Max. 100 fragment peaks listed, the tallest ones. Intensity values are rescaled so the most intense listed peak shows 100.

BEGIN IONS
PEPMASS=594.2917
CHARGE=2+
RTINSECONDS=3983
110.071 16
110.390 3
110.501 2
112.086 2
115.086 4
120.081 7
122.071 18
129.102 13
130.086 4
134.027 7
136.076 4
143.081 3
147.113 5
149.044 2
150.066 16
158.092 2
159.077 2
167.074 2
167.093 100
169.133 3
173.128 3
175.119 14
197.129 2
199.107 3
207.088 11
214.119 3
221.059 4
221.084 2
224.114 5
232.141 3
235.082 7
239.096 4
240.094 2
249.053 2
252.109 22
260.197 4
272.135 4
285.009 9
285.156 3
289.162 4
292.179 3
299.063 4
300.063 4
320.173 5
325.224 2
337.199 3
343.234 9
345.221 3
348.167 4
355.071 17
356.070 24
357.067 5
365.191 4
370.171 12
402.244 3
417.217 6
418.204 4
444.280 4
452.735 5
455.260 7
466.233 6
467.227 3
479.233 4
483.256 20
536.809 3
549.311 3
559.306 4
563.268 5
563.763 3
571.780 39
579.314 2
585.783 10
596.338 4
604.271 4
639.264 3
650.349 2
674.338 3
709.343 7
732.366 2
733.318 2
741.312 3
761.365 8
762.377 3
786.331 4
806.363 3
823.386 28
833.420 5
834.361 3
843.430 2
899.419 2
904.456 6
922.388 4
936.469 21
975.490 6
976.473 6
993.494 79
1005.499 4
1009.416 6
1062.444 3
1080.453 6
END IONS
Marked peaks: 175.119 y(1) +R; 289.162 y(2) +N; 402.244 y(3) +I; 549.311 y(4) +F; 709.343 y(5) +C[+57.0215]; 823.386 y(6) +N; 936.469 y(7) +I; 993.494 y(8) +G; 252.109 b(2) +H[+57.0215]G; 365.191 b(3) +I; 479.233 b(4) +N; 639.264 b(5) +C[+57.0215]; 786.331 b(6) +F; 899.419 b(7) +I; 158.092 y(1)-NH3; 272.135 y(2)-NH3; 806.363 y(6)-NH3; 976.473 y(8)-NH3; 167.093 a(1); 224.114 a(2); 337.199 a(3); 585.783 p-NH3++; 285.156 GIN internal; 110.071 imm H; 112.086 imm R-NH3; 120.081 imm F
Leading candidate: H[+57.0215]GINC[+57.0215]FINR
Certainty: tentative, 55%
Not ruled out: [+57.0215]-HGINC[+57.0215]FINR - speculative, 35%
From protein: T-complex protein 1 subunit beta (Cct2, P80314)
Organism: Mus musculus
Measured neutral mass: 1186.569 Da

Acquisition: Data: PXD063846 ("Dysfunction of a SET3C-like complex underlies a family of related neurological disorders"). The sample analysed here came from Mus musculus. The sample: strain: Flp-In T-REx 293; material: cells; genotype: TBLR1 knockout; treatment: bait: wild-type TBLR1-mCherry. Proteolysis was carried out with trypsin. Fragmentation by HCD.